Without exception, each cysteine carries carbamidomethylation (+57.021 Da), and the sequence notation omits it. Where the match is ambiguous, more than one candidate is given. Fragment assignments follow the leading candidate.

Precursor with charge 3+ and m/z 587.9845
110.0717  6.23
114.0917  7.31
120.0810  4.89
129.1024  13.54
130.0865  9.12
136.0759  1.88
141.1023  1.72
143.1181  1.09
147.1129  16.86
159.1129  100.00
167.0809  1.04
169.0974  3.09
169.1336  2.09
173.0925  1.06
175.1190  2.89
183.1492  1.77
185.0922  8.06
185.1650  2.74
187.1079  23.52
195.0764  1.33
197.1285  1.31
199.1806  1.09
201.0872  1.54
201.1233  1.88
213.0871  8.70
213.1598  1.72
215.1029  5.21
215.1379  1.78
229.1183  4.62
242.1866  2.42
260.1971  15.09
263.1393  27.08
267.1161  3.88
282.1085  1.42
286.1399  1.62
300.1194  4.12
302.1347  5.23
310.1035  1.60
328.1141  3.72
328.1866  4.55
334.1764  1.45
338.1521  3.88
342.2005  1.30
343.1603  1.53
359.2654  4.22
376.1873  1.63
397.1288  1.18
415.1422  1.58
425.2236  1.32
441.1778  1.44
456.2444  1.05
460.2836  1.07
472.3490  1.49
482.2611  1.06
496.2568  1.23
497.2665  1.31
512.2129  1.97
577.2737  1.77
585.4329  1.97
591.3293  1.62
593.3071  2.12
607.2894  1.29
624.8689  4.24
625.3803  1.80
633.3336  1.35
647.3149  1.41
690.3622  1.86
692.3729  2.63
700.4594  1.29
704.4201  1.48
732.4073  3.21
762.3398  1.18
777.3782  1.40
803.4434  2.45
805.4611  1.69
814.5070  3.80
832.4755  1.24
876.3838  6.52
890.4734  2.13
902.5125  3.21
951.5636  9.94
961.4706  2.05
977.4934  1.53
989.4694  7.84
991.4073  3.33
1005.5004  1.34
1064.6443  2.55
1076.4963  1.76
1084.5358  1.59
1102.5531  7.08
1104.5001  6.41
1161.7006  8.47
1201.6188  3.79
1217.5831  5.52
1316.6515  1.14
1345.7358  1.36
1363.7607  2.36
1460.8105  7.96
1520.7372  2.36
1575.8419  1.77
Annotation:
imm(H) 110.0717
y1-H2O 129.1024
y1-NH3 130.0865
y1 147.1129
a2 159.1129
internal-SP-H2O 167.0809
b2-H2O 169.0974
internal-SP 185.0922
internal-LV-CO 185.1650
b2 187.1079
internal-DL-CO 201.1233
internal-DP 213.0871
internal-LV 213.1598
internal-VD 215.1029
internal-DL 229.1183
y2-H2O 242.1866
y2 260.1971
internal-PDS-H2O 282.1085
internal-PDS 300.1194
b3 302.1347
internal-DPD 328.1141
internal-DLL 342.2005
internal-NDL 343.1603
y3 359.2654
internal-NDLL 456.2444
y4 472.3490
internal-PLHND 577.2737
y5 585.4329
y11++ 624.8689
internal-PDSPLH 647.3149
internal-PLHNDL 690.3622
y6 700.4594
y7 814.5070
y8 951.5636
y9 1064.6443
y10 1161.7006
y12-H2O 1345.7358
y12 1363.7607
y13 1460.8105
y14 1575.8419
Candidate: SVDPDSPLHNDLLVLK (99%)
Mods: none; Molecular formula: C78H128N20O26; Theoretical neutral mass: 1760.9309 Da; Mass error: +0.5 ppm; Backbone bonds with an ion: 14 of 15; Residues the ladder does not order: S1-V2

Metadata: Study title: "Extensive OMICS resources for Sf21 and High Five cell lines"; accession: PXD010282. Species in the dataset: Spodoptera frugiperda and Trichoplusia ni. Experimental condition: strain: Sf21; material: cells; extract: tryptic peptides, high pH reversed-phase prefractionated; method: MaxQuant Andromeda peak list, HCD FTMS. Cleaved with trypsin. Fragments with a clear isotope pattern were recalculated as singly charged ions.